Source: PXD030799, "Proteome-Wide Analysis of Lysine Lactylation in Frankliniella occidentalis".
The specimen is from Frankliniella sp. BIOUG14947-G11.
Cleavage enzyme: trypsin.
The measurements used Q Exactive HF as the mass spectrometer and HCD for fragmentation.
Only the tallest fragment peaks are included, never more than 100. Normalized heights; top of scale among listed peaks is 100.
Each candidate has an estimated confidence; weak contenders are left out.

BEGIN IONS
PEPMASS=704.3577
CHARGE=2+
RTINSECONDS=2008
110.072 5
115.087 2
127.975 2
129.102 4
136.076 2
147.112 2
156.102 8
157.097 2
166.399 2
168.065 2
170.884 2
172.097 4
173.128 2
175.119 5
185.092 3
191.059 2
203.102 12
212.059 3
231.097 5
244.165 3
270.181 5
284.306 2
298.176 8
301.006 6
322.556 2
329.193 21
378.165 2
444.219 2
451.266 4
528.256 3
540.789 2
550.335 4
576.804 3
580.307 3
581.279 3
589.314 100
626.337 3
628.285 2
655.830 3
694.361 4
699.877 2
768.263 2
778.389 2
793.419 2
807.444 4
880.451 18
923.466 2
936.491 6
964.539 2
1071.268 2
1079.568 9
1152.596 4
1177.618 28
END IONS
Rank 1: TEPK(lac)SQDVYLR
Certainty: 90%
Precursor mass error: -2.4 ppm
Explained intensity: 60%
Bond coverage: 7 of 10
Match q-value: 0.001
Stretches of unproven order: T1-E2, Q6-D7, Y9-L10
Annotation:
m/z 136.08: immonium Y
m/z 175.12: y1
m/z 203.10: a2
m/z 231.10: b2
m/z 270.18: int PK(lac)-CO
m/z 298.18: int PK(lac)
m/z 378.17: int DVY
m/z 451.27: y3
m/z 540.79: y8++
m/z 550.34: y4
m/z 580.31: y9-H2O++
m/z 589.31: y9++
m/z 793.42: y6
m/z 880.45: y7
m/z 1177.62: y9